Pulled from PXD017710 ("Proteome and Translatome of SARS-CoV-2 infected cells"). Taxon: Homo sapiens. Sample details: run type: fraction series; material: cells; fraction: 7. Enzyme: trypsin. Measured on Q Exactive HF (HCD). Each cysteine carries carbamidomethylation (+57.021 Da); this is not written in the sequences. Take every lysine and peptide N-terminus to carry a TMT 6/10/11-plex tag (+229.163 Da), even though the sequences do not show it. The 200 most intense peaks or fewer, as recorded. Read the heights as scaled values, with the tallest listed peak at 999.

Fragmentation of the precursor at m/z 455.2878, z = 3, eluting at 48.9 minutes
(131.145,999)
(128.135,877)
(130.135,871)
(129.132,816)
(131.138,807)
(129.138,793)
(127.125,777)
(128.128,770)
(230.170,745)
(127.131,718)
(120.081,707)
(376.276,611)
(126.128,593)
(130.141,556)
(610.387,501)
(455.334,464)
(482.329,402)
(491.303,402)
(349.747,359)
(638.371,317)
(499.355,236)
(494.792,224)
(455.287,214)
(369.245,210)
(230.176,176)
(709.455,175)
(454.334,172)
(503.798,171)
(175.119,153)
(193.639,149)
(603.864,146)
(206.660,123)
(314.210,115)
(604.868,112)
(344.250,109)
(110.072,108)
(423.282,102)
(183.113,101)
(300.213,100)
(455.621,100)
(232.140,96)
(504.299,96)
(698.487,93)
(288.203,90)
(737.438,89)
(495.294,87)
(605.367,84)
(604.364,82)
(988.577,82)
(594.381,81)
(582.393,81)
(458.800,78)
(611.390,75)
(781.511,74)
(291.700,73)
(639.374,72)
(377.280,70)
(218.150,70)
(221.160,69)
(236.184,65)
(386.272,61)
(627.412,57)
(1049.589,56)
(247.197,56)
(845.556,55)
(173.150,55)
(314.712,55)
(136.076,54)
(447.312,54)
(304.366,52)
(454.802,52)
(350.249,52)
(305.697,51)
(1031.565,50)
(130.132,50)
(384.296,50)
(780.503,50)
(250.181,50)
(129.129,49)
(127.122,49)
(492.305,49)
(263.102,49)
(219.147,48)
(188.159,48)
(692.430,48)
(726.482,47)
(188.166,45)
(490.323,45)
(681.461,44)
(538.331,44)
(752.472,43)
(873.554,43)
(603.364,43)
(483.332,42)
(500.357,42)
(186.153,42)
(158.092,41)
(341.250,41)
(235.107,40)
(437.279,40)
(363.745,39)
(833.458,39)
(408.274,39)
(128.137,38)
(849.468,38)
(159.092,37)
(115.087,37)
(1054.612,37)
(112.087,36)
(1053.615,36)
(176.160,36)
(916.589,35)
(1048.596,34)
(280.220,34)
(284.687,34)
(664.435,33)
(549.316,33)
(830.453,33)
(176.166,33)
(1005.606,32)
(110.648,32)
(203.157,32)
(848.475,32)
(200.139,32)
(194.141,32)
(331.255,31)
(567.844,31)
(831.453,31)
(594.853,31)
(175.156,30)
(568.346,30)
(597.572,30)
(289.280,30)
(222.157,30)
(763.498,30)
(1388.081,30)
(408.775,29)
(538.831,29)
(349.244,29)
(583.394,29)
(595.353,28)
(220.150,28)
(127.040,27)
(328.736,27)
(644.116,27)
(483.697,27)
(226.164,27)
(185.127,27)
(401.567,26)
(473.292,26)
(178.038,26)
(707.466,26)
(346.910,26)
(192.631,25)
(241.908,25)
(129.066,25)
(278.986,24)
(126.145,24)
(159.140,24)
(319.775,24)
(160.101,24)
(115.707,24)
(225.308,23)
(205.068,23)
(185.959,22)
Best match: RIQVFDK - almost certain, 99%
Calculated mass: 1362.8389 Da
Precursor mass error: +1.9 ppm
Share of listed intensity explained: 70%
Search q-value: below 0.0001
Neutral mass: 1362.842 Da
Peak annotations:
* 131.145 = tag reporter
* 128.135 = tag reporter
* 130.135 = tag reporter
* 129.132 = tag reporter
* 131.138 = tag reporter
* 129.138 = tag reporter
* 127.125 = tag reporter
* 128.128 = tag reporter
* 230.170 = cleaved tag
* 127.131 = tag reporter
* 120.081 = immonium F
* 376.276 = y1
* 126.128 = tag reporter
* 130.141 = tag reporter
* 610.387 = b3-NH3
* 482.329 = b2-NH3
* 491.303 = y2
* 638.371 = y3
* 499.355 = b2
* 494.792 = b6^2+
* 455.287 = prec^3+
* 709.455 = b4-NH3
* 193.639 = b1^2+
* 314.210 = b3^2+
* 455.621 = prec^3+ iso1
* 698.487 = a4
* 737.438 = y4
* 495.294 = b6^2+ iso1
* 988.577 = b6
* 611.390 = b3-NH3 iso1
* 639.374 = y3 iso1
* 377.280 = y1 iso1
* 386.272 = b1
* 627.412 = b3
* 845.556 = a5
* 314.712 = b3^2+ iso1
* 305.697 = b3-NH3^2+
* 130.132 = tag reporter
* 250.181 = b2^2+
* 129.129 = tag reporter
* 127.122 = tag reporter
* 492.305 = y2 iso1
* 263.102 = internal FD
* 726.482 = b4
* 873.554 = b5
* 483.332 = b2-NH3 iso1
* 500.357 = b2 iso1
* 235.107 = internal FD-CO
* 437.279 = b5^2+
* 363.745 = b4^2+
* 128.137 = tag reporter
* 112.087 = immonium R-NH3
* 848.475 = y5-NH3
* 194.141 = b1^2+ iso1
* 473.292 = y2-H2O